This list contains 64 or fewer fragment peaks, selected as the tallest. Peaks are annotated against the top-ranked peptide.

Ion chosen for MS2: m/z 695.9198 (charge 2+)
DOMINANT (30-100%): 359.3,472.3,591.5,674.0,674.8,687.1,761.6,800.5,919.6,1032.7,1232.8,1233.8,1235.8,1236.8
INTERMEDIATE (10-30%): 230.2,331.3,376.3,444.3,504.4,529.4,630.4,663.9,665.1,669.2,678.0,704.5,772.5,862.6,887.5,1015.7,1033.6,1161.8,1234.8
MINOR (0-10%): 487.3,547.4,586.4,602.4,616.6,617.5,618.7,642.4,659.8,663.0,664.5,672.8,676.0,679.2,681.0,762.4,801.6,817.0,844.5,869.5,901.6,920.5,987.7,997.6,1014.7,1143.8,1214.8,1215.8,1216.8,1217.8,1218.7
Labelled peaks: 331.3 is a1; 359.3 is b1; 376.3 is y1; 444.3 is a2; 472.3 is b2; 487.3 is y2-17; 504.4 is y2; 529.4 is b3; 591.5 is y3; 602.4 is a4; 630.4 is b4; 687.1 is parent-18(2+); 704.5 is y4; 761.6 is y5; 762.4 is y5 isotope; 772.5 is a6; 800.5 is b6; 801.6 is b6 isotope; 844.5 is y6-18; 862.6 is y6; 869.5 is b7-18; 887.5 is b7; 901.6 is y7-18; 919.6 is y7; 920.5 is y7 isotope; 987.7 is a8; 997.6 is b8-18; 1014.7 is y8-18; 1015.7 is b8 or y8-17; 1032.7 is y8; 1033.6 is y8 isotope
Proposed peptide: [TMT6plex]-ELGTGLSQK[TMT6plex]
Certainty: 99%
Elemental formula: C55[13C]8H109N13[15N]2O19; Precursor error: +1.2 ppm; Share of listed intensity explained: 60%; Backbone bonds with an ion: 8 of 8; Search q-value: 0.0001; Protein match: DNA topoisomerase 2-binding protein 1 (TOPBP1, Q92547); Protein positions: 1498-1506; Organism: Homo sapiens; Order not fixed by the main ion series: none

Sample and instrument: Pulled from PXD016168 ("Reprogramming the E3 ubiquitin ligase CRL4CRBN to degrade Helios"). Origin (species): Homo sapiens. Conditions of this sample: run type: fraction series; strain: Jurkat; material: cells; health: T-cell acute lymphoblastic leukemia cell line; time: 4 hours; tmt channels: vehicle (DMSO) x3, ALV1 1 µM, ALV2 1 µM; fraction: 12. Protease used: trypsin. Measured on Orbitrap Fusion Lumos (CID). Fragment masses are of low resolution, good to about 0.5 m/z.